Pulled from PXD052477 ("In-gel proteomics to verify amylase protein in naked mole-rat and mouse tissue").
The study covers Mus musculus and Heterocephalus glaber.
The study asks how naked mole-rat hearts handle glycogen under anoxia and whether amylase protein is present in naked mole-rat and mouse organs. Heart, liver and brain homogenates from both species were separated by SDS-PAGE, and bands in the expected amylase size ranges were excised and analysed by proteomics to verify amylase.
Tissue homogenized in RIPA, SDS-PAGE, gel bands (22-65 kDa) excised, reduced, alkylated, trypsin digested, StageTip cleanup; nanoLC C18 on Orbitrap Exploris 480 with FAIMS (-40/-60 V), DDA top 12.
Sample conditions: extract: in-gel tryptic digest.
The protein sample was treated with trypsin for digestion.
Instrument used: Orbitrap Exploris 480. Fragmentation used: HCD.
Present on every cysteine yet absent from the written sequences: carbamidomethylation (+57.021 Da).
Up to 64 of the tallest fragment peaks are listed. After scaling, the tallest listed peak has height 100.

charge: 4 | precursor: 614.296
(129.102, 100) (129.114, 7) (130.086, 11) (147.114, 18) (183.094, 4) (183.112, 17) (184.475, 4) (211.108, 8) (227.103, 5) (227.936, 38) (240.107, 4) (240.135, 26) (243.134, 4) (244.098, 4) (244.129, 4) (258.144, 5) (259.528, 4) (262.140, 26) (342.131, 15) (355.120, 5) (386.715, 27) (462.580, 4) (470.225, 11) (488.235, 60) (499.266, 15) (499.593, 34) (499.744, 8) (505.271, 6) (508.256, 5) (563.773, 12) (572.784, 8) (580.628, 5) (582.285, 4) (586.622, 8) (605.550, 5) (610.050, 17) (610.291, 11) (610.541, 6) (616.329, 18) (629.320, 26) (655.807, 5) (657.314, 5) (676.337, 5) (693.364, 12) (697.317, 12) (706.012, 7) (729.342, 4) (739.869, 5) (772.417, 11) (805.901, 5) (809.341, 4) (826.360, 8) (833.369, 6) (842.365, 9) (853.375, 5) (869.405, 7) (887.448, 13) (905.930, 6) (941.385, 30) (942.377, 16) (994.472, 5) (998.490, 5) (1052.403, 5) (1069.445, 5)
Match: [Gln->pyro-Glu]-QVEKNDEDQKIEQDGVKPEDK
Posterior probability: 99%
Alternative assignments: none
Mods: cyclisation to pyroglutamate on the N-terminus | Molecular formula: C102H164N28O42 | Monoisotopic mass: 2453.1558 Da | Share of listed intensity explained: 67% | Cleavages seen: 15 of 20 | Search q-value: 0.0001 | Protein: Neuromodulin (Gap43, P06837) | Protein positions: 10-30 | Organism: Mus musculus | Measured neutral mass: 2453.155 Da
Explained peaks:
129.102	y1-H2O
130.086	y1-NH3
147.114	y1
183.112	a2
211.108	b2
227.103	internal-PE
243.134	internal-IE
244.129	y2-H2O
258.144	y7 3+
262.140	y2
342.131	internal-PED
386.715	y7 2+
462.580	y12 3+
470.225	y4-H2O
488.235	y4
499.744	y9-NH3 2+
505.271	y13 3+
508.256	y9 2+
563.773	y10-H2O 2+
572.784	y10 2+
582.285	b5
586.622	y15 3+
616.329	y5
629.320	y11 2+
655.807	b11 2+
693.364	y12 2+
697.317	b6
772.417	y7
805.901	y14-H2O 2+
809.341	b7-NH3
826.360	b7
833.369	b14-NH3 2+
887.448	y8
941.385	b8
998.490	y9-NH3
1052.403	b9-NH3
1069.445	b9